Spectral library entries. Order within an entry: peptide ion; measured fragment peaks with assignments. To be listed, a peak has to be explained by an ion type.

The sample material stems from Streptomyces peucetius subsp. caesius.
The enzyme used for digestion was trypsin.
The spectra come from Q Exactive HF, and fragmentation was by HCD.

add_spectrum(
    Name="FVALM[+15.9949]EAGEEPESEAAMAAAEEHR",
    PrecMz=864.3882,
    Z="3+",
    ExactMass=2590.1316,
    mz_array=np.array([185.13, 187.07, 199.07, 199.11, 217.08, 219.15, 227.10, 247.14, 258.11, 261.13, 277.09, 288.12, 296.13, 312.18, 314.13, 316.11, 318.18, 332.16, 348.12, 387.15, 390.17, 441.22, 443.18, 461.21, 514.21, 570.26, 585.25, 641.30, 712.34, 749.83, 778.38, 783.37, 907.39, 914.42, 942.90, 964.45, 985.45, 1056.49, 1093.49, 1185.54, 1272.57, 1498.66]),
    intensity_array=np.array([11, 17, 12, 17, 10, 76, 41, 79, 9, 9, 30, 14, 29, 51, 16, 10, 75, 14, 18, 11, 10, 25, 19, 14, 18, 28, 13, 60, 87, 31, 12, 100, 12, 83, 9, 9, 72, 49, 33, 15, 27, 53]),
    ann=["internal AL", "internal GE", "internal ES-H2O", "internal EP-CO", "internal ES", "a2", "internal EP", "b2", "internal EAG", "internal LM[+15.9949]", "internal M[+15.9949]E", "internal SEA", "internal PES-H2O", "y2", "internal PES", "internal GEE", "b3", "internal ALM[+15.9949]", "internal M[+15.9949]EA", "internal EAGE", "internal LM[+15.9949]E", "y3", "internal EPES", "internal ALM[+15.9949]E", "internal PESEA", "y4", "internal PESEAA", "y5", "y6", "y14^2+", "b7", "y7", "y17^2+", "y8", "y18^2+", "b9", "y9", "y10", "b10", "y11", "y12", "y14"]
)
Match probability: 99%

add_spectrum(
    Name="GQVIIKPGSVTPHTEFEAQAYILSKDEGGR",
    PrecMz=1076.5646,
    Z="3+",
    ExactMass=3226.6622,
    mz_array=np.array([235.12, 242.19, 257.16, 285.16, 289.16, 370.25, 381.21, 398.24, 418.20, 442.23, 483.33, 494.30, 511.32, 533.23, 661.33, 741.32, 748.36, 861.44, 946.49, 974.53, 1010.52, 1074.52, 1080.64, 1137.59, 1208.63, 1246.60, 1286.13, 1295.12, 1336.69, 1350.17, 1359.19, 1407.72, 1415.71, 1416.21, 1536.77, 1683.83, 1913.93, 2148.05]),
    intensity_array=np.array([8, 10, 3, 100, 12, 16, 5, 60, 26, 3, 10, 6, 17, 9, 7, 3, 21, 21, 3, 15, 3, 10, 5, 21, 19, 3, 5, 31, 11, 3, 9, 18, 5, 10, 9, 10, 7, 11]),
    ann=["internal PH", "internal IK", "a3", "b3", "y3", "a4", "b4-NH3", "b4", "y4", "internal PGSVT", "a5", "b5-NH3", "b5", "y5", "y6", "internal PHTEFE", "y7", "y8", "b18^2+", "y9", "b19^2+", "y19^2+", "b11", "y10", "y11", "y23^2+", "y24-H2O^2+", "y24^2+", "y12", "y25-H2O^2+", "y25^2+", "y13", "y26^2+", "y26^2+ 13C", "y14", "y15", "y17", "y19"]
)
Match probability: 99%

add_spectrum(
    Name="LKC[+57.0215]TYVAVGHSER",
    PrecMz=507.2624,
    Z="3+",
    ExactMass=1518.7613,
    mz_array=np.array([110.07, 133.04, 136.08, 175.12, 195.09, 234.09, 237.12, 242.19, 244.08, 262.09, 264.63, 265.12, 282.12, 293.14, 342.67, 378.19, 391.19, 407.14, 425.15, 524.22, 528.25, 568.25, 585.27, 666.32, 684.34, 755.38, 854.44, 1017.51]),
    intensity_array=np.array([15, 6, 36, 33, 10, 15, 17, 17, 25, 24, 13, 11, 6, 15, 7, 7, 29, 27, 30, 10, 20, 9, 100, 9, 48, 81, 35, 23]),
    ann=["H immonium", "C(cam) immonium", "Y immonium", "y1", "internal GH", "internal C[+57.0215]T-CO", "internal TY-CO", "b2", "internal C[+57.0215]T-H2O", "internal C[+57.0215]T", "y4^2+", "internal TY", "internal GHS", "y5^2+", "y6^2+", "y7^2+", "y3", "internal C[+57.0215]TY-H2O", "internal C[+57.0215]TY", "internal C[+57.0215]TYV", "y4", "y5-NH3", "y5", "b5", "y6", "y7", "y8", "y9"]
)
Match probability: 98%

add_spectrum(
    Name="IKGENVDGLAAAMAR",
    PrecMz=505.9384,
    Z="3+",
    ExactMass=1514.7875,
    mz_array=np.array([112.09, 141.10, 158.09, 175.12, 214.12, 229.13, 246.16, 256.17, 377.20, 448.23, 519.27, 590.31, 641.36, 760.41, 795.40, 813.41, 926.49]),
    intensity_array=np.array([10, 12, 24, 100, 16, 18, 25, 11, 33, 73, 81, 80, 11, 10, 11, 22, 23]),
    ann=["R-NH3 immonium", "b3-H2O^2+", "y1-NH3", "y1", "internal AAA", "y2-NH3", "y2", "internal LAA", "y3", "y4", "y5", "y6", "b6", "y8", "b8-H2O", "b8", "b9"]
)
Match probability: 98%

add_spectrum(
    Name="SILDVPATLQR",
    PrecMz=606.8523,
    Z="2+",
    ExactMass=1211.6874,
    mz_array=np.array([84.04, 86.10, 101.07, 169.10, 173.13, 175.12, 183.11, 201.12, 227.18, 229.12, 303.18, 312.15, 314.21, 343.20, 411.22, 429.24, 668.37, 685.40, 784.47, 899.50, 1012.58]),
    intensity_array=np.array([10, 74, 7, 4, 82, 23, 4, 48, 5, 13, 4, 5, 4, 7, 7, 12, 6, 100, 22, 19, 15]),
    ann=["Q-NH3 immonium", "L/I immonium", "Q immonium", "internal PA", "a2", "y1", "b2-H2O", "b2", "internal IL", "internal LD", "y2", "internal DVP", "b3", "y6^2+", "b4-H2O", "b4", "y6-NH3", "y6", "y7", "y8", "y9"]
)
Match probability: 99%